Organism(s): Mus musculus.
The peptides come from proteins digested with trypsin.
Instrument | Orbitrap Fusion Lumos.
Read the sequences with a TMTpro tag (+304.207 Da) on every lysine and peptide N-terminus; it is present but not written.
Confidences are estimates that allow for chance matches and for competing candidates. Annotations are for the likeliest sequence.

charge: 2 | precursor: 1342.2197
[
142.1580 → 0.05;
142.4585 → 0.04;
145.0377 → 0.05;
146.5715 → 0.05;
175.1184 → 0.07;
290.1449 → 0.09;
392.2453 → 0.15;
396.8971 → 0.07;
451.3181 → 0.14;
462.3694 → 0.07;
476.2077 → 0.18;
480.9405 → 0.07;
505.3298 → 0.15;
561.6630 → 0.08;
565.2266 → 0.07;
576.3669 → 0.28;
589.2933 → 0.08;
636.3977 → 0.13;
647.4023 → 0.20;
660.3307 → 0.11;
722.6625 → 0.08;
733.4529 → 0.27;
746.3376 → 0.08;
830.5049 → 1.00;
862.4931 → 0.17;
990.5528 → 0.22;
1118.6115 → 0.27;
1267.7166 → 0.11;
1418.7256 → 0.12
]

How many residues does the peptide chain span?
The peptide is 22 residues long.

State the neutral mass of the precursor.
The expression (m/z − 1.00728) × 2 evaluates to 2682.425 Da.

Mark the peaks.
y1 +K (451.3181) | y3 +GQ (636.3977) | y4 +P (733.4529) | y5 +P (830.5049) | b1 +S (392.2453) | b2 +L (505.3298) | b3 +A (576.3669) | b4 +A (647.4023) | b7 +SGA (862.4931) | b8 +Q (990.5528) | b9 +Q (1118.6115)

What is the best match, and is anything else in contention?
SLAASGAQQPDSPGGPQPPGQK [secure]

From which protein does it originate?
Intracellular hyaluronan-binding protein 4 (Habp4, Q9JKS5), residues 97 to 118.

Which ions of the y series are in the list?
y1, y3, y4 and y5.

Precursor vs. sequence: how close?
Against the calculated m/z of 1342.2184, the error is +1.0 ppm.